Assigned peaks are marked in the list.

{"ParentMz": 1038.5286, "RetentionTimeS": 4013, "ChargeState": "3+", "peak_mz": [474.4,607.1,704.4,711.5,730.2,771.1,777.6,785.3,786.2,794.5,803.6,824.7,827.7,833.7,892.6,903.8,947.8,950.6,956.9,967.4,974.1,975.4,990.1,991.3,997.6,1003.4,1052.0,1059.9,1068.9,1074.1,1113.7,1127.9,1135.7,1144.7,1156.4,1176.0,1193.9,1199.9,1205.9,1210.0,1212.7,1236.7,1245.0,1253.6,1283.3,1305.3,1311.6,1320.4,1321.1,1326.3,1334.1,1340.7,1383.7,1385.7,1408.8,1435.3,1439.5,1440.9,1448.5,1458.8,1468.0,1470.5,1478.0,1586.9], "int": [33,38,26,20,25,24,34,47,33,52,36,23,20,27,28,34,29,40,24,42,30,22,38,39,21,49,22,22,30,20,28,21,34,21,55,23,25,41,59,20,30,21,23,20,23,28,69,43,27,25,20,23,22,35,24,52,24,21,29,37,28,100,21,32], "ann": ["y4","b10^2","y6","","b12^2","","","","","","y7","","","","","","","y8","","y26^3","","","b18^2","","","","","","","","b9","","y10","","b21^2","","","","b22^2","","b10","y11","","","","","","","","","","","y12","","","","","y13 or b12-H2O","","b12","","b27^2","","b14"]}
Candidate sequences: {"[Acetyl]-ATEQRPFQLVVFGASGFTGQFVTEEVAR": "confident"}
Modifications: acetylation on the N-terminus; Molecular formula: C141H213N37O43; Monoisotopic mass: 3112.5618 Da; Cleavages seen: 13 of 27; Source protein: Saccharopine dehydrogenase-like oxidoreductase (Sccpdh, Q6AY30); Measured neutral mass: 3112.564 Da; Residues the ladder does not order: A1-T2, E3-L9, V11-F12, G13-A14, S15-G16, G19-Q20, T23-E24, E25-A27

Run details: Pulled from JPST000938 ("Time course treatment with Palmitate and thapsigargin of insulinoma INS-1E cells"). Sample origin: Rattus rattus. The sample: material: INS-1E insulinoma cells; strain: INS-1E. The digestion used trypsin. Tandem mass spectra were obtained on LTQ Orbitrap Velos by means of CID fragmentation. Low-resolution MS/MS; allow 0.5 m/z on fragment masses.